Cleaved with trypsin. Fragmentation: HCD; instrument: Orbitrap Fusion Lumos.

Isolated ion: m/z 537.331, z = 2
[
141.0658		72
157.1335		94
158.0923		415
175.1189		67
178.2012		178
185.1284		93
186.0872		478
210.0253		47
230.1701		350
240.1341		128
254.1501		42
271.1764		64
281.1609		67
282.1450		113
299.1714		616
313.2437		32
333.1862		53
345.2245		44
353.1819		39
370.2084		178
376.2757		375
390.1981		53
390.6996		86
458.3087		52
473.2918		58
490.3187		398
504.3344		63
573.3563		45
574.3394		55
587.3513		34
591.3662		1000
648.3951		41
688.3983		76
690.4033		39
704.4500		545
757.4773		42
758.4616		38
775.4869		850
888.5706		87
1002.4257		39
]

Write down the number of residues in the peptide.
8 residues long.

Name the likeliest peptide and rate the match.
NAIAITNK(+229.16) [99%]

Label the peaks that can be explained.
157.1335 -> int AI-28 | 158.0923 -> a2 | 185.1284 -> int AI | 186.0872 -> b2 | 230.1701 -> cleaved tag | 271.1764 -> a3 | 281.1609 -> b3-18 | 282.1450 -> b3-17 | 299.1714 -> b3 | 353.1819 -> b4-17 | 370.2084 -> b4 | 376.2757 -> y1 | 473.2918 -> y2-17 | 490.3187 -> y2 | 573.3563 -> y3-18 | 574.3394 -> y3-17 | 591.3662 -> y3 | 704.4500 -> y4 | 757.4773 -> y5-18 | 758.4616 -> y5-17 | 775.4869 -> y5 | 888.5706 -> y6